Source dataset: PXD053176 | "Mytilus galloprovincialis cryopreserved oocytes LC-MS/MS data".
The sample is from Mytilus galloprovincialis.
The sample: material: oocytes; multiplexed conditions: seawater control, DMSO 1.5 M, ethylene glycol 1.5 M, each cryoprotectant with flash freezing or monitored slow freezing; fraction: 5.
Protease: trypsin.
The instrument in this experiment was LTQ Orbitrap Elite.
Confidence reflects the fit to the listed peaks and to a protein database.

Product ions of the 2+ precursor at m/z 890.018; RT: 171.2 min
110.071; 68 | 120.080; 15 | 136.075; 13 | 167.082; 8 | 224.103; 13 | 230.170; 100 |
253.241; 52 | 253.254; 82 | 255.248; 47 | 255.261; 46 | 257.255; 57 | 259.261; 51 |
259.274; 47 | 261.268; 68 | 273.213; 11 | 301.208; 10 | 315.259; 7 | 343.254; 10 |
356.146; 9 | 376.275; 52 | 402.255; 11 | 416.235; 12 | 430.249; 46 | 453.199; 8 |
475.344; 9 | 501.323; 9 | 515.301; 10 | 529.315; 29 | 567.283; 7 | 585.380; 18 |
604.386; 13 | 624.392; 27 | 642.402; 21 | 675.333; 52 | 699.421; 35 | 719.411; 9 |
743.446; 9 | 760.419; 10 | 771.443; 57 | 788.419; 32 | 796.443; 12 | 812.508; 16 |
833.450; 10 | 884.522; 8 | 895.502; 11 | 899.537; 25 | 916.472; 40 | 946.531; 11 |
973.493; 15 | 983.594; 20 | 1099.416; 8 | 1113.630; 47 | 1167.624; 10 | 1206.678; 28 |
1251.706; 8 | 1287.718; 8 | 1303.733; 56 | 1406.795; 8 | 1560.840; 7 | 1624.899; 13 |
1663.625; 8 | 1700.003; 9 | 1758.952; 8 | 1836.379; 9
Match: (tmt)-AEVLEIVGDTFK(tmt)
Certainty: almost certain
Modified residues: a TMT 6/10/11-plex tag on the N-terminus and a TMT 6/10/11-plex tag on K12
Molecular formula: C76[13C]8H137N15[15N]2O24
Monoisotopic mass: 1778.0231 Da
Bonds covered: 9 of 11
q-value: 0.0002
Species: Mytilus galloprovincialis
Neutral mass: 1778.021 Da
Explained peaks: {"y1": 376.275, "y3": 624.392, "y5": 796.443, "y6": 895.502, "b1": 301.208, "b2": 430.249, "b3": 529.315, "b4": 642.402, "b5": 771.443, "b6": 884.522, "b7": 983.594, "a1": 273.213, "a2": 402.255, "a3": 501.323, "a5": 743.446, "F immonium": 120.080, "tag ion": 230.170}
Probable second peptide in the scan: (tmt)-GEVC(cam)LQGPSVFVGYLNDEVK(tmt) (3+), giving b2 416.235, y2 475.344, b3 515.301, y3 604.386, b4 675.333, y4 719.411, b5 788.419, y5 833.450, b6 916.472, y6 946.531, b7 973.493